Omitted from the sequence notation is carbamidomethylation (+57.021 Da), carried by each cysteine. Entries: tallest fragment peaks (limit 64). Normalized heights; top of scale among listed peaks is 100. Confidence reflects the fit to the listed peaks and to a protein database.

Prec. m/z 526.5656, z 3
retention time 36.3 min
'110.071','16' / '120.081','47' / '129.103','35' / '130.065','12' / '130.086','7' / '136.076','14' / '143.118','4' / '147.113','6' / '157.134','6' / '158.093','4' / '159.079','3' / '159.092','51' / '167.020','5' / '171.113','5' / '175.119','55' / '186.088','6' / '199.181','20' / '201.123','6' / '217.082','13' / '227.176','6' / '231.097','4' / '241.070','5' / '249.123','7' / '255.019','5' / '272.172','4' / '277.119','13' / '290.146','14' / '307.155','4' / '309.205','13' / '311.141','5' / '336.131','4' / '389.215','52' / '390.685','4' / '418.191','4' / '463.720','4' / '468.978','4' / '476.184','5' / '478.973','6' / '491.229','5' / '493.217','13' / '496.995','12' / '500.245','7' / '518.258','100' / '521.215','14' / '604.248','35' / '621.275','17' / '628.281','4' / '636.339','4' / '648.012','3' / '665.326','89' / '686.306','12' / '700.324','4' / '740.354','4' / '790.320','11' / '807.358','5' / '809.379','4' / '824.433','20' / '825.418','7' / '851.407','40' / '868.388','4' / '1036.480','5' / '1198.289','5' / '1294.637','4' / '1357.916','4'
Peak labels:
175.119: y1
290.146: y2
389.215: y3
518.258: y4
665.326: y5
851.407: y6
1036.480: y8
158.093: y1-NH3
500.245: y4-H2O
686.306: y11-NH3 2+
186.088: int. GQ
249.123: int. FE-CO
277.119: int. FE
110.071: imm. H
120.081: imm. F
159.092: imm. W
Putative peptide: [Acetyl]-M[Oxidation]QSHGQWFEVDR
Assignment confidence: firm
PTMs: acetylation on the N-terminus and oxidation on M1
Chemical formula: C68H96N20O22S
Bond coverage: 7 of 11
Source protein: Copine-4 (CPNE4, Q96A23)
Position in protein: 52-63
Protein's organism: Homo sapiens
Precursor neutral mass: 1576.675 Da
Order not shown by the fragments: M1-H4, G5-Q6

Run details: The material is from Homo sapiens. The proteins underwent trypsin digestion. Precursor fragmentation: HCD.